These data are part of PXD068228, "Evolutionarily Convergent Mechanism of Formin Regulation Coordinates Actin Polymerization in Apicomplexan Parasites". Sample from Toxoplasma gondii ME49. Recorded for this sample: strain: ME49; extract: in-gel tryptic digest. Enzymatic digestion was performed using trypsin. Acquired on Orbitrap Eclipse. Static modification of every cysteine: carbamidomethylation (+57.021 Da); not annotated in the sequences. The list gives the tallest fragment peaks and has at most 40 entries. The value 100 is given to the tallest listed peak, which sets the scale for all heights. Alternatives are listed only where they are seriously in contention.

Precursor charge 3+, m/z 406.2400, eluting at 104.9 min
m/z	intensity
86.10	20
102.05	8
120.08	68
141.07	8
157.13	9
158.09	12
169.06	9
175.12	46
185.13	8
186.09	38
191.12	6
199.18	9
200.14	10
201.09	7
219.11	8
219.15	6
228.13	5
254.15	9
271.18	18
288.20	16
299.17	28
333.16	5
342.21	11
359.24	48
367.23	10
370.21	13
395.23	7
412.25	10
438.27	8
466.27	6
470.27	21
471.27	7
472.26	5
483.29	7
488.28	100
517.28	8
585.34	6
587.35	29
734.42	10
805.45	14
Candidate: ANIIAFVEALR
Match confidence: very high, 99%
Matched intensity: 86%
Bonds covered: 9 of 10
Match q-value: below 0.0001
Protein: Rhoptry neck protein RON3 (RON3, S8EX30)
Species: Toxoplasma gondii
Order taken from the database: A1-N2
Peak annotations:
86.10	20	imm(L/I)
102.05	8	imm(E)
120.08	68	imm(F)
141.07	8	n/a
157.13	9	int IA-CO
158.09	12	a(2)
169.06	9	b(2)-NH3
175.12	46	y(1)
185.13	8	int IA
186.09	38	b(2)
191.12	6	int AF-CO
199.18	9	n/a
200.14	10	int NI-CO
201.09	7	int EA
219.11	8	int AF
219.15	6	n/a
228.13	5	int NI
254.15	9	n/a
271.18	18	a(3)
288.20	16	y(2)
299.17	28	b(3)
333.16	5	n/a
342.21	11	y(3)-NH3
359.24	48	y(3)
367.23	10	n/a
370.21	13	n/a
395.23	7	b(4)-NH3
412.25	10	b(4)
438.27	8	n/a
466.27	6	b(5)-NH3
470.27	21	y(4)-H2O
471.27	7	n/a
472.26	5	n/a
483.29	7	b(5)
488.28	100	y(4)
517.28	8	n/a
585.34	6	n/a
587.35	29	y(5)
734.42	10	y(6)
805.45	14	y(7)